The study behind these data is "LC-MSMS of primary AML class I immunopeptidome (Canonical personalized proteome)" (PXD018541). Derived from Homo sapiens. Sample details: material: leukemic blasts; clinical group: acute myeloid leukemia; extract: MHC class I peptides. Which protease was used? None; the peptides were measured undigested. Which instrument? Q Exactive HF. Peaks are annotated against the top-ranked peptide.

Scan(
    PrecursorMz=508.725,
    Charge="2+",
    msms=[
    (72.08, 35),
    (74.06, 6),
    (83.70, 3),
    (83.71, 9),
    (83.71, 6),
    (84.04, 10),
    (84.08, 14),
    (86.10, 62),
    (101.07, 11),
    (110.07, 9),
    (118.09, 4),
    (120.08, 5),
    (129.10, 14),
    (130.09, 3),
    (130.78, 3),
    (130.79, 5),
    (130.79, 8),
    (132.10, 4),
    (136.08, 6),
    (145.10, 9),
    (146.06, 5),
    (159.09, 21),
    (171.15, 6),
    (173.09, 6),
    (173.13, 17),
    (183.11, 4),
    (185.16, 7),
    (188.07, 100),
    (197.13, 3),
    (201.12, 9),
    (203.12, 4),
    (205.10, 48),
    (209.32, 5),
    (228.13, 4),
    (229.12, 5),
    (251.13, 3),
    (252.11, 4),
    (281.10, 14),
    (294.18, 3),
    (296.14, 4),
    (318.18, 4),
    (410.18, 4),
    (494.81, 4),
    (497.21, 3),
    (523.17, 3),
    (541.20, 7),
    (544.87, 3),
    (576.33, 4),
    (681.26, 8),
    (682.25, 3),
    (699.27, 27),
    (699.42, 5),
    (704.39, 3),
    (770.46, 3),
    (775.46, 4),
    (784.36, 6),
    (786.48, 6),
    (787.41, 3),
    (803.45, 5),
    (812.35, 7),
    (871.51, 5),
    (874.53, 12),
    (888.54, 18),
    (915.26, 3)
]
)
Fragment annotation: 205.10 y1 +W | 318.18 y2 +L | 296.14 b3 +GTH | 410.18 b4 +N | 497.21 b5 +S | 699.27 b7 +SD | 812.35 b8 +L | 681.26 b7-H2O | 682.25 b7-NH3 | 784.36 a8 | 74.06 T immonium | 86.10 L/I immonium | 110.07 H immonium | 159.09 W immonium
Proposed sequence: GTHNSSDLW
Assignment confidence: 99%
Modified residues: none | Monoisotopic mass: 1015.4359 Da | Backbone bonds with an ion: 5 of 8 | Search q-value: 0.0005 | Source protein: Transcription factor 12 (TCF12, Q99081) | Position in protein: 230-238 | Measured neutral mass: 1015.435 Da | Residues the ladder does not order: G1-H3, S6-D7